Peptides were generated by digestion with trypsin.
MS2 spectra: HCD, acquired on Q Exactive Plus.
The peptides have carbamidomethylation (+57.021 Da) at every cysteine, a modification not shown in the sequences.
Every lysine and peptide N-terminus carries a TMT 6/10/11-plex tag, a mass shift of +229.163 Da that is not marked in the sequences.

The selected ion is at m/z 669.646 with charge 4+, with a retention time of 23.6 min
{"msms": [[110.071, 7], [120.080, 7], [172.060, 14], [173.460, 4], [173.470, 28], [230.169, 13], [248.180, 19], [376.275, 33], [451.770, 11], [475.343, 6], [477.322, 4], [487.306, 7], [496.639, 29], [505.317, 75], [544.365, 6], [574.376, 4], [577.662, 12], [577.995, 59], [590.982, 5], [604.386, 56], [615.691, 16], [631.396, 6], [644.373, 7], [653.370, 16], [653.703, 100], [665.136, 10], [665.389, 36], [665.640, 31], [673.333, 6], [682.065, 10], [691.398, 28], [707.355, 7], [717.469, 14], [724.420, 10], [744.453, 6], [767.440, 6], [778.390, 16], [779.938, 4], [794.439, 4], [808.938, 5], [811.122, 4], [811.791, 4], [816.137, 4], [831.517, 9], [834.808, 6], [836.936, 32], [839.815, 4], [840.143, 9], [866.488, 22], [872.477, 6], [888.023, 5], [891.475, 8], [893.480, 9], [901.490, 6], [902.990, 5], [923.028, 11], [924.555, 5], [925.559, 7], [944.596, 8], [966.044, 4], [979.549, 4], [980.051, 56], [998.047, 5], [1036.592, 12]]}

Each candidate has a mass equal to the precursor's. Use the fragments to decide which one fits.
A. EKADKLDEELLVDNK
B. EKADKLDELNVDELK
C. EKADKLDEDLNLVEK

Pick C, EKADKLDEDLNLVEK.

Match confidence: very strong, 99%
Annotated peaks:
ion	m/z
y1+ +K	376.275
y2+ +E	505.317
y3+ +V	604.386
y4+ +L	717.469
y5+ +N	831.517
y6+ +L	944.596
b4++	451.770
b7++ +KLD	744.453
b7+++	496.639
b9++ +ED	866.488
b9+++	577.995
b10++ +L	923.028
b10+++	615.691
b11++ +N	980.051
b11+++	653.703
b12++ +L	1036.592
b12+++	691.398
b13+++ +V	724.420
b14+++ +E	767.440
y2-H2O+	487.306
parent-H2O++++	665.136
parent-NH3++++	665.389
whole tag	230.169
parent-NH3++++ 13C	665.640